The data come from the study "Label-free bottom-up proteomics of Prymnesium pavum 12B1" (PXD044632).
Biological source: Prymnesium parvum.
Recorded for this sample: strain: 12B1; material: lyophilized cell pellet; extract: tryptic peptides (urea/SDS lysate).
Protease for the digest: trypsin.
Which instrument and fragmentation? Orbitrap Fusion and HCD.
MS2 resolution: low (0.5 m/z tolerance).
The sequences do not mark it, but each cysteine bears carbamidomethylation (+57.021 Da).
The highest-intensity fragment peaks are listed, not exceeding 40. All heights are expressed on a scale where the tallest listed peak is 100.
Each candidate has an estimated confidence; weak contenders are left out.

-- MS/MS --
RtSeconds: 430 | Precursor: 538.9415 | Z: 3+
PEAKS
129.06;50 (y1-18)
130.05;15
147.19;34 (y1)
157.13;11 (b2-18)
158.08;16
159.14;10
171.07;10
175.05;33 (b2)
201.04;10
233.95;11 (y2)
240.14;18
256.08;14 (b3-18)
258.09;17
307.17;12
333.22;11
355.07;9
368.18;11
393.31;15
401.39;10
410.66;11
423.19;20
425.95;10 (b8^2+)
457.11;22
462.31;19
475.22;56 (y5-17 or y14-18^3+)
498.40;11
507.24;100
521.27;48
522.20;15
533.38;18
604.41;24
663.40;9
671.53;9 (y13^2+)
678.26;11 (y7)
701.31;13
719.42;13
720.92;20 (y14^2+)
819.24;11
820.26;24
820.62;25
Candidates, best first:
1. SSVVRPHSSSVGNSSK	0.90
Modified residues: none; Precursor mass error: -5.9 ppm; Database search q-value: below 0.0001; Protein match: Formin-like protein (AB1Y20_001360, A0AB34KBH9); Order not fixed by the main ion series: V4-S8, S10-S14